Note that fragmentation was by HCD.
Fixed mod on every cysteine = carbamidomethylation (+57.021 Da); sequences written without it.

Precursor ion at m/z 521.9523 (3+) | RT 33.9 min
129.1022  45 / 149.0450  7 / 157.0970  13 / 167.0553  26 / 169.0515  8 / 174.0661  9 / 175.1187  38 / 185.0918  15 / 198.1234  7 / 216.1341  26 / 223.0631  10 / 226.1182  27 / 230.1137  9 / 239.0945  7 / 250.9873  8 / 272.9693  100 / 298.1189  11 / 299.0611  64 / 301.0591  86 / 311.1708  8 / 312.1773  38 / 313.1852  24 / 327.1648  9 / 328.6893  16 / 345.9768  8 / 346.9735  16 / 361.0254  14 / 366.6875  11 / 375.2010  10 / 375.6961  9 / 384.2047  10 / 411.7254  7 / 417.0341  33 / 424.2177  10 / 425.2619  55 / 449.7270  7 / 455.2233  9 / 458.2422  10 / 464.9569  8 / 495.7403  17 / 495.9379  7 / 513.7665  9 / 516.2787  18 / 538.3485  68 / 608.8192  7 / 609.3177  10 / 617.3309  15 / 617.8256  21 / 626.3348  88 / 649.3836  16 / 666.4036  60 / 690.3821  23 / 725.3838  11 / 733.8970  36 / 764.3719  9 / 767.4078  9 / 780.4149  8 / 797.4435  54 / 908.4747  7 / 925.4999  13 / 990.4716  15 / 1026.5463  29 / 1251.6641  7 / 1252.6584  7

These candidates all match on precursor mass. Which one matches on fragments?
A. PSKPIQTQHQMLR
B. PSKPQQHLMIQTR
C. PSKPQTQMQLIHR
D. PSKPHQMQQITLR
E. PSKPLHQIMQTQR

PSKPQTQMQLIHR, choice C.

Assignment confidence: near certain, 99%
Assigned peaks:
157.10 → b3^2
175.12 → y1
185.09 → b2
198.12 → PQ-CO internal
216.13 → SK internal
226.12 → PQ internal
230.11 → QT internal
311.17 → b6-H2O^2
312.18 → y2
313.19 → b3
327.16 → PQT internal
375.20 → b7-H2O^2
375.70 → b7-NH3^2
384.20 → b7^2
425.26 → y3
449.73 → b8^2
455.22 → PQTQ internal
516.28 → prec-NH3^3
538.35 → y4
617.33 → y10-H2O^2
626.33 → y10^2
649.38 → y5-NH3
666.40 → y5
690.38 → y11^2
725.38 → y12-NH3^2
733.90 → y12^2
767.41 → b7
780.41 → y6-NH3
797.44 → y6
908.47 → y7-NH3
925.50 → y7
1026.55 → y8
1251.66 → y10
1252.66 → y10+i